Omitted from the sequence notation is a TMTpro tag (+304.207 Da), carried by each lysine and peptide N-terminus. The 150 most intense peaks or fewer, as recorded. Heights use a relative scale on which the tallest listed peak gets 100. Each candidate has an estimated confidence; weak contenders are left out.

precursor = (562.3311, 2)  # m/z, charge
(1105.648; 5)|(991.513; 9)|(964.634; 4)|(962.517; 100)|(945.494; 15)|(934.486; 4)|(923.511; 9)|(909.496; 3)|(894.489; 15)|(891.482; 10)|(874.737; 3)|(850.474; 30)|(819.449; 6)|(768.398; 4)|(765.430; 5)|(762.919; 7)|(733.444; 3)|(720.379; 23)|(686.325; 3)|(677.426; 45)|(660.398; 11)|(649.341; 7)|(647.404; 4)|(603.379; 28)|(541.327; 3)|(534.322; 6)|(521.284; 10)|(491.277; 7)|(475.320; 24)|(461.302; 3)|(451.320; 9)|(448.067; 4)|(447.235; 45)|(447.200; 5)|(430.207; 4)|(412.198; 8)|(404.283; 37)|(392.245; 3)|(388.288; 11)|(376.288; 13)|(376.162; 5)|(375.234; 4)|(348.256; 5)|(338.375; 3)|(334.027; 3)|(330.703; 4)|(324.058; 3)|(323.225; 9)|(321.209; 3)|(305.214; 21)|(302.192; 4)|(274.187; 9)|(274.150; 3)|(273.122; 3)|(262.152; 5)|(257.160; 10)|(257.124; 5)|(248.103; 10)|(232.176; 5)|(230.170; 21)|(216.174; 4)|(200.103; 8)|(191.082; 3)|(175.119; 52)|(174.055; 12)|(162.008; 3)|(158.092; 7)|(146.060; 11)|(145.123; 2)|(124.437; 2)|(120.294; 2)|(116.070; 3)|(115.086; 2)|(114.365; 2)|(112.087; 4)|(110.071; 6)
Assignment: VAQGW(kyn)VR
Match confidence: 90%
Modified residues: oxidation to kynurenine on W5
Formula: C44[13C]7H83N13[15N]2O13
Theoretical neutral mass: 1122.6470 Da
Error: +0.5 ppm
Intensity explained: 43%
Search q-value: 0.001
Protein: Myozenin-3 (Myoz3, Q8R4E4)
Residues: 231-237
Neutral mass: 1122.648 Da
Peak labels: 175.119 (y1); 274.187 (y2); 521.284 (y4); 649.341 (y5); 720.379 (y6); 404.283 (b1); 475.320 (b2); 603.379 (b3); 660.398 (b4); 850.474 (b5); 158.092 (y1-NH3); 257.160 (y2-NH3); 447.235 (y3-NH3); 376.288 (a1); 257.124 (internal AQG); 376.162 (internal QGW(kyn)); 447.200 (internal AQGW(kyn)); 112.087 (imm. R-NH3); 305.214 (tag ion)

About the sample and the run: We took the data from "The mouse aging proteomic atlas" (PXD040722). Material from Mus musculus was analysed. Sample details: strain: C57BL/6J; genotype: wild type; mixed in run: ages 6, 15, 24 and 30 months. Digest: trypsin. Instrument used: Orbitrap Fusion Lumos.